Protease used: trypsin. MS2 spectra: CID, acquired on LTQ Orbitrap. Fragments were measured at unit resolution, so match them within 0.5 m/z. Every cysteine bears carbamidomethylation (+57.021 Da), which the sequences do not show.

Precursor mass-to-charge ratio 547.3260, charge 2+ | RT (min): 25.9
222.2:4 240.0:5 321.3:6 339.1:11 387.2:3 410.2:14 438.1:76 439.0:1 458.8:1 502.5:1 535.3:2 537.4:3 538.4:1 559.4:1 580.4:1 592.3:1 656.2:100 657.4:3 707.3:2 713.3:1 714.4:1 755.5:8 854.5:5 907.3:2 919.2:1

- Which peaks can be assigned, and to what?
  387.2 = y3 +VLR; 656.2 = y6 +PGD; 755.5 = y7 +V; 854.5 = y8 +V; 240.0 = b2 +[-17.0265]-QK; 339.1 = b3 +V; 438.1 = b4 +V; 535.3 = b5 +P; 592.3 = b6 +G; 707.3 = b7 +D; 222.2 = b2-H2O; 321.3 = b3-H2O; 410.2 = a4; 439.0 = b4 M+1; 657.4 = y6 M+1

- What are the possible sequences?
  1. [-17.0265]-QKVVPGDVLR 99%